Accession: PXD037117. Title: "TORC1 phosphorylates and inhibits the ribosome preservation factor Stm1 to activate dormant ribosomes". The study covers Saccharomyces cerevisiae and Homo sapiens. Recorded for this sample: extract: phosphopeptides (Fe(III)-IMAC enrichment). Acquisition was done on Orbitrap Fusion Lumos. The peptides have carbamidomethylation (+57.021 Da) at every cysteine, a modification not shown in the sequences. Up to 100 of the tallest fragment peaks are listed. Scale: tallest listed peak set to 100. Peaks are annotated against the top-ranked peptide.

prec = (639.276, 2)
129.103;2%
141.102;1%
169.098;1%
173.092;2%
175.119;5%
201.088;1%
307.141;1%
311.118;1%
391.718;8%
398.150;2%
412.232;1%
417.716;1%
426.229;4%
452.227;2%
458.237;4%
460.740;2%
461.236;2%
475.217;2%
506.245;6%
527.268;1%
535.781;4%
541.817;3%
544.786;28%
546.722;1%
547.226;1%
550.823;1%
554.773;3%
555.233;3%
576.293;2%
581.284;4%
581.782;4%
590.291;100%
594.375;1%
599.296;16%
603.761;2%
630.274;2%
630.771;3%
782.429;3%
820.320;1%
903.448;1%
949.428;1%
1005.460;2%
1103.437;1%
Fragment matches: {"y(1) +R": 175.119, "y(4) +GPE": 458.237, "y(7) +PAR": 782.429, "y(7)++": 391.718, "y(8) +S(ph)": 949.428, "y(8)++": 475.217, "y(9)++ +C": 555.233, "y(10)++ +P": 603.761, "b(2) +AP": 169.098, "b(7)": 820.320, "b(10) +GPE": 1103.437, "y(8)-H3PO4++": 426.229, "y(9)-H3PO4++": 506.245, "y(9)-NH3++": 546.722, "y(10)-H3PO4++": 554.773, "b(3)-H2O": 311.118, "b(4)-H3PO4": 398.150, "b(10)-H3PO4": 1005.460, "a(2)": 141.102, "precursor-H3PO4++": 590.291, "precursor-H2O++": 630.274, "precursor-NH3++": 630.771, "y(9)-NH3++ 13C": 547.226}
First choice: APCS(ph)PARGPER
Chance of being right: 99%
Modifications: phosphorylation on S4 | Molecular formula: C48H81N18O19PS | Backbone bonds with an ion: 6 of 10